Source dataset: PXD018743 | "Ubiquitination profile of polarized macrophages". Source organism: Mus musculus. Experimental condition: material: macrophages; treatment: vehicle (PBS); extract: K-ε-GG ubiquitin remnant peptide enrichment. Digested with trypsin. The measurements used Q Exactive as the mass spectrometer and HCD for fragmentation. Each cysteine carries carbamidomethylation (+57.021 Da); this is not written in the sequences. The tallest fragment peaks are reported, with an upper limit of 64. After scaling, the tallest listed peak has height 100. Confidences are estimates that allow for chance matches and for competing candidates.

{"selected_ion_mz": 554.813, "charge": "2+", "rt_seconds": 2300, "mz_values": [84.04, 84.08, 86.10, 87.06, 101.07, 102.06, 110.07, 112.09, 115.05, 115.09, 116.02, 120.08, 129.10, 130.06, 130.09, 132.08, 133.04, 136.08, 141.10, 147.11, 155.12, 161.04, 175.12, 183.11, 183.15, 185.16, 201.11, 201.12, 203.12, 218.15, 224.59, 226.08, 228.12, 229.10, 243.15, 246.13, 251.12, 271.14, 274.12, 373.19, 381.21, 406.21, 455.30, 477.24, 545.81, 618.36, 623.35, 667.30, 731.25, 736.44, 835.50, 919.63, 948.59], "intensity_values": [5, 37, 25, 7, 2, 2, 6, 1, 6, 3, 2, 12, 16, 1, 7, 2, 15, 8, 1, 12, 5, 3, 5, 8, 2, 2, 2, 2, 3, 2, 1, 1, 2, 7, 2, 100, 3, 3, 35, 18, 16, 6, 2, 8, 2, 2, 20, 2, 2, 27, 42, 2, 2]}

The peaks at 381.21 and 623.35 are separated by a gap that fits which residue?
The gap is 242.14, which matches lysine (K) with a diglycine remnant of ubiquitin, residue mass 242.14.

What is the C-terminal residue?
K, lysine.

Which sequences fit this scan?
{"CLVIK[GG]YAK": 0.99}

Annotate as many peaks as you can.
84.08 -> immonium K-NH3, 86.10 -> immonium L/I, 129.10 -> y1-H2O, 130.09 -> y1-NH3, 133.04 -> a1, 136.08 -> immonium Y, 147.11 -> y1, 201.12 -> y2-NH3, 218.15 -> y2, 246.13 -> a2, 274.12 -> b2, 373.19 -> b3, 381.21 -> y3, 406.21 -> int. K[GG]Y, 455.30 -> int. VIK[GG], 477.24 -> int. K[GG]YA, 545.81 -> precursor-H2O²⁺, 618.36 -> int. VIK[GG]Y, 623.35 -> y4, 736.44 -> y5, 835.50 -> y6, 948.59 -> y7